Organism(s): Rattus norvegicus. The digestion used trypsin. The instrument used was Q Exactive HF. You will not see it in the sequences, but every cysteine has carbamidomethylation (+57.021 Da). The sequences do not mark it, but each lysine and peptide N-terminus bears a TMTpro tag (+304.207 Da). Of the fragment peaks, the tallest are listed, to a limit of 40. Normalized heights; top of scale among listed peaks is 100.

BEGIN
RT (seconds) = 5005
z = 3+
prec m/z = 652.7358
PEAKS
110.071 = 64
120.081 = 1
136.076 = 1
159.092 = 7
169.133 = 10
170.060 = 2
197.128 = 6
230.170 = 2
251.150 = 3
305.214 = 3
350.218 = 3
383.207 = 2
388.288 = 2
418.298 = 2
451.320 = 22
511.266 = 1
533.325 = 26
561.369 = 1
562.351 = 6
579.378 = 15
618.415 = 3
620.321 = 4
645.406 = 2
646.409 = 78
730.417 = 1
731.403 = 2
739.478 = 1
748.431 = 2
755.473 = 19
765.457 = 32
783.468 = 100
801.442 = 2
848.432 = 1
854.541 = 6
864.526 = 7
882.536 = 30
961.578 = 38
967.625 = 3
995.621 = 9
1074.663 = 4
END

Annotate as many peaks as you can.
  110.071 imm H
  159.092 imm W
  169.133 int. PV-CO
  197.128 int. PV
  251.150 int. LH
  305.214 intact tag
  350.218 int. LHV
  383.207 int. PVW
  418.298 b1
  451.320 y1
  511.266 int. PVWQ
  533.325 b2
  561.369 y2-H2O
  562.351 y2-NH3
  579.378 y2
  618.415 a3
  646.409 b3
  748.431 y3-NH3
  755.473 a4
  765.457 y3
  783.468 b4
  854.541 a5
  864.526 y4
  882.536 b5
  961.578 y5
  967.625 a6
  995.621 b6
  1074.663 y6

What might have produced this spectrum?
- LDLHVIPVWQK	99%

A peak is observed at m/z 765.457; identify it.
mz=765.457; ion=y3; description=the last 3 residues (WQK), charge 1+

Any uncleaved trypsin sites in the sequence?
No missed sites.

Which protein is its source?
Neuroendocrine convertase 1 (Pcsk1, P28840), residues 144 to 154.

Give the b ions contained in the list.
b1, b2, b3, b4, b5 and b6.